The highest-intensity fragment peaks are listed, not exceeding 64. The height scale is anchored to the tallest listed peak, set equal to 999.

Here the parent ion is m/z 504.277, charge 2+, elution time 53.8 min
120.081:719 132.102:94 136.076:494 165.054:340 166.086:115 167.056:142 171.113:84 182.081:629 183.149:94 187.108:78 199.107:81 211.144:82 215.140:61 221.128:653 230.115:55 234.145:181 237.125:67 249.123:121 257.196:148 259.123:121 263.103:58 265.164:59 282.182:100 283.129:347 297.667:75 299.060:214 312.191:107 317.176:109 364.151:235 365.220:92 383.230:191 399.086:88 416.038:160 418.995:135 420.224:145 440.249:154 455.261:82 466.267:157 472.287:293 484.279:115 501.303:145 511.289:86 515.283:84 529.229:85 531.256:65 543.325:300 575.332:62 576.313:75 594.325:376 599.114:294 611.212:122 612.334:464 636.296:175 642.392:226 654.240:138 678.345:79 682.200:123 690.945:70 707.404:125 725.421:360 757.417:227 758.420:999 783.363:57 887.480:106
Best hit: TPLATQLTY
Probability: 99%
Other possibilities: nothing close
Theoretical neutral mass: 1006.5335 Da; Matched intensity: 32%; Bond coverage: 7 of 8; Species: Homo sapiens; Measured neutral mass: 1006.539 Da; Residues whose order the peaks leave open: T1-P2
Peak annotations:
120.081 719 n/a
132.102 94 n/a
136.076 494 imm Y
165.054 340 n/a
166.086 115 n/a
167.056 142 n/a
171.113 84 a2
182.081 629 y1
183.149 94 n/a
187.108 78 n/a
199.107 81 b2
211.144 82 n/a
215.140 61 n/a
221.128 653 n/a
230.115 55 n/a
234.145 181 n/a
237.125 67 n/a
249.123 121 n/a
257.196 148 n/a
259.123 121 n/a
263.103 58 n/a
265.164 59 n/a
282.182 100 int PLA
283.129 347 y2
297.667 75 n/a
299.060 214 n/a
312.191 107 b3
317.176 109 n/a
364.151 235 n/a
365.220 92 b4-H2O
383.230 191 b4
399.086 88 n/a
416.038 160 n/a
418.995 135 n/a
420.224 145 n/a
440.249 154 n/a
455.261 82 n/a
466.267 157 b5-H2O
472.287 293 n/a
484.279 115 b5
501.303 145 n/a
511.289 86 int PLATQ
515.283 84 n/a
529.229 85 n/a
531.256 65 n/a
543.325 300 n/a
575.332 62 n/a
576.313 75 n/a
594.325 376 b6-H2O
599.114 294 n/a
611.212 122 n/a
612.334 464 b6
636.296 175 n/a
642.392 226 n/a
654.240 138 n/a
678.345 79 y6-H2O
682.200 123 n/a
690.945 70 n/a
707.404 125 b7-H2O
725.421 360 b7
757.417 227 n/a
758.420 999 n/a
783.363 57 n/a
887.480 106 n/a
Probable second peptide in the scan: TFDVAPSRL, charge 2, m/z 503.27; its peaks: y1 132.10, b2 249.12, b3 364.15, y4 472.29, y5 543.33, y6 642.39, y7 757.42

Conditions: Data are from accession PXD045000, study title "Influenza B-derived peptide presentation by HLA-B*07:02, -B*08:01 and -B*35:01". Species sampled: Homo sapiens. The sample: strain: C1R.B*35:01; material: B-lymphoblastoid cells; genotype: transfected with HLA-B*35:01; treatment: uninfected; extract: HLA class I peptides immunopurified with W6/32 antibody; fraction: pool 8. Take into account that no protease digestion was applied to these peptides. The measurements were made on Q Exactive.